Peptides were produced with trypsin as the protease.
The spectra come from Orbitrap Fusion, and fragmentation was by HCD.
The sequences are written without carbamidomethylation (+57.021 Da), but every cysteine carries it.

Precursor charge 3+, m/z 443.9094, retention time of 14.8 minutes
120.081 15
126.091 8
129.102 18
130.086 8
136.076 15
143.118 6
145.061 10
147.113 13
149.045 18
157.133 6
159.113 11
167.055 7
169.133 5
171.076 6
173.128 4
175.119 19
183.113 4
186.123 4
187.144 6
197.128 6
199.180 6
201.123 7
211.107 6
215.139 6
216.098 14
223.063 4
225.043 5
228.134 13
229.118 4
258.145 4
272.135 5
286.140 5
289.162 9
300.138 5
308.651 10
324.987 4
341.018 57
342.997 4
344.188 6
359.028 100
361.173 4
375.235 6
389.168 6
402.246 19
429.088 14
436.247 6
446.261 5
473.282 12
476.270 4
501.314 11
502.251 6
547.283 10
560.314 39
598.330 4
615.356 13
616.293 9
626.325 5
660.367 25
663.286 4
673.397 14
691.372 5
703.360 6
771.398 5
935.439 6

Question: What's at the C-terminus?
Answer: That is arginine (R).

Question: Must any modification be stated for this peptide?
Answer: No, there is none to report.

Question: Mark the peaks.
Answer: 175.12 y1, 289.16 y2, 402.25 y3, 501.31 y4, 615.36 y5, 389.17 b4, 502.25 b5, 616.29 b6, 308.65 b6++, 272.14 y2-NH3, 598.33 y5-NH3, 300.14 b6-NH3++, 361.17 a4

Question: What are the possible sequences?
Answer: GGHHLNVNVLNR [confident]